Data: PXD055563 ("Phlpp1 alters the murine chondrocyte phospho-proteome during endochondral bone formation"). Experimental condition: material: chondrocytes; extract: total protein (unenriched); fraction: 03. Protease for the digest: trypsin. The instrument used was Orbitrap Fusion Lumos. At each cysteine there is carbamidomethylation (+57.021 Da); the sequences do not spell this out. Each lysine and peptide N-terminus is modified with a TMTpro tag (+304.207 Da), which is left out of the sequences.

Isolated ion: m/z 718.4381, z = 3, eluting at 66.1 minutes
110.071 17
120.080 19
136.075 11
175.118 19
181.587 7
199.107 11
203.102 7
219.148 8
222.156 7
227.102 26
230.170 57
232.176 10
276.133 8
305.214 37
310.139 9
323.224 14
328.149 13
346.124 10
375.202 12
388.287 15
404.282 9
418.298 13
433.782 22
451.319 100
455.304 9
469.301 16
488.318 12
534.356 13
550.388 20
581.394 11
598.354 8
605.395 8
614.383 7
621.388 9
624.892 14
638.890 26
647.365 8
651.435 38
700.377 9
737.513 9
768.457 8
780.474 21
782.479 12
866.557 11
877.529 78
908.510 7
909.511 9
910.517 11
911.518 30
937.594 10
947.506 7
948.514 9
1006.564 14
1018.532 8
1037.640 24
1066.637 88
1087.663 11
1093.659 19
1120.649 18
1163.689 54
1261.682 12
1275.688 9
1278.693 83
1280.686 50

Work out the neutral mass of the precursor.
2152.292 Da. Working: subtract the proton mass 1.00728 from the m/z, then multiply by 3.

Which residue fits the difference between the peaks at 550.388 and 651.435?
Delta = 101.047; match: threonine (T) (residue mass 101.048).

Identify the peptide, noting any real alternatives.
KEAEPLPETVK, 99%

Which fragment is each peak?
451.319 is y1+; 1066.637 is b4+; 877.529 is y5+; 1163.689 is b5+; 651.435 is y3+; 305.214 is whole tag; 638.890 is b6++; 227.102 is internal-EP; 433.782 is b2++; 780.474 is y4+; 550.388 is y2+; 469.301 is b3++; 328.149 is internal-PET; 1087.663 is y7+; 199.107 is internal-EP-CO; 866.557 is b2+; 937.594 is b3+; 737.513 is b1+; 310.139 is internal-PET-H2O

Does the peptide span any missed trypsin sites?
1, C-terminal to K1.